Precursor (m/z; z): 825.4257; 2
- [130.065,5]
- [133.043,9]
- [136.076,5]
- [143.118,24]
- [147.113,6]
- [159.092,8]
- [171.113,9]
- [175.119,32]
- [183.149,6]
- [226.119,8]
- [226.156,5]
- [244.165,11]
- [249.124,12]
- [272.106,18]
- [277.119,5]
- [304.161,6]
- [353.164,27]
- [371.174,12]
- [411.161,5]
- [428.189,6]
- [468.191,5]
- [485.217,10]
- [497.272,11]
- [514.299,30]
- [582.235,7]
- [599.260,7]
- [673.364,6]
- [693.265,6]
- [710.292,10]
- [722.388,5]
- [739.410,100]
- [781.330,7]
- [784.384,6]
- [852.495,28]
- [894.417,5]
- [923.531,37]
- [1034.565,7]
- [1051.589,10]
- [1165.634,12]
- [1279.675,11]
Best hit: C(pyrocam)KVNNQALPQPIER
How sure: 0.75
Measured neutral mass: 1648.837 Da
Assignments:
175.119  y1
304.161  y2
514.299  y4
739.410  y6
852.495  y7
923.531  y8
1051.589  y9
1165.634  y10
1279.675  y11
272.106  b2
371.174  b3
485.217  b4
599.260  b5
497.272  y4-NH3
722.388  y6-NH3
1034.565  y9-NH3
353.164  b3-H2O
468.191  b4-NH3
582.235  b5-NH3
710.292  b6-NH3
781.330  b7-NH3
894.417  b8-NH3
226.119  int(PQ)
428.189  int(NNQA)

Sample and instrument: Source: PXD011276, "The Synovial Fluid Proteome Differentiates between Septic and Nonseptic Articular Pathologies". Sample species: Equus caballus. Conditions of this sample: material: synovial fluid; health: osteochondrosis; extract: ProteoMiner low-abundance protein enrichment, on-bead tryptic digest. The protease used was trypsin. MS/MS acquired on Q Exactive.